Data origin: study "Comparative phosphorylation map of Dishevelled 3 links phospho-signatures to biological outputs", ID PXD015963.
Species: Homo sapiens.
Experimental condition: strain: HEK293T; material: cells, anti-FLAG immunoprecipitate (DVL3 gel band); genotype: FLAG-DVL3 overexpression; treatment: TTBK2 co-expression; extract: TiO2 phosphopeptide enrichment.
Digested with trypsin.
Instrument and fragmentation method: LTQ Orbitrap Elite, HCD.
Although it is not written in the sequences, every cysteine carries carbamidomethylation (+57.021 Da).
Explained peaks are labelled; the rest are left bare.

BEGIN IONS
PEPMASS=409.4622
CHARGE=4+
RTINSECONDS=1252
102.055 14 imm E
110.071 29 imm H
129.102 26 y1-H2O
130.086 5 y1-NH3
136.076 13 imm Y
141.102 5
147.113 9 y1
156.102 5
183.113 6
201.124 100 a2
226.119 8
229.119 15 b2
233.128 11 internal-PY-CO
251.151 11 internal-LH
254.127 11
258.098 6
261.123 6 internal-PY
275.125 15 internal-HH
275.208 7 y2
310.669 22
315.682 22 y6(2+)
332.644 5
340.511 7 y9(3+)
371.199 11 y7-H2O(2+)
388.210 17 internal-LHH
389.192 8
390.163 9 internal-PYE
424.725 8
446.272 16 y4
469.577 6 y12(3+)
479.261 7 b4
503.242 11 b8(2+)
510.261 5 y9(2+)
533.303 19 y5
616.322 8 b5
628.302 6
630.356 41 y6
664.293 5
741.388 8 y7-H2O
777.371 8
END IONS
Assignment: DLLHHPYEPSGNKK
Match confidence: 99%
Modified residues: none
Elemental formula: C73H111N21O22
Bonds covered: 8 of 13
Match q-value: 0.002
Source protein: Cell division cycle 5-like protein (CDC5L, Q99459)
Taxon: Homo sapiens
Precursor neutral mass: 1633.820 Da